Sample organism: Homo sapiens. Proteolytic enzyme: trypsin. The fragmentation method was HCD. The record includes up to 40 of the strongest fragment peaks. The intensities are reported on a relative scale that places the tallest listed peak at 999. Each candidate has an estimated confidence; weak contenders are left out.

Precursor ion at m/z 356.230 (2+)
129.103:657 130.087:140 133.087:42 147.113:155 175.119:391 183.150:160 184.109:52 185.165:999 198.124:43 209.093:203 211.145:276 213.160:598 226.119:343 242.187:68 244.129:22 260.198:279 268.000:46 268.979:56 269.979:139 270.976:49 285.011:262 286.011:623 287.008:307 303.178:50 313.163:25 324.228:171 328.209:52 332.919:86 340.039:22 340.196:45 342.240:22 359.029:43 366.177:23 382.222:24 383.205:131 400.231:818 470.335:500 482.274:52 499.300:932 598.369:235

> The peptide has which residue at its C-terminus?
Residue: arginine (R).

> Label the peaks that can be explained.
175.119 (y1); 185.165 (a2); 198.124 (PQ-CO internal); 213.160 (b2); 226.119 (PQ internal); 303.178 (y2); 382.222 (y3-H2O); 383.205 (y3-NH3); 400.231 (y3); 482.274 (y4-NH3); 499.300 (y4); 598.369 (y5)

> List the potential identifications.
- IVVPQR - 99%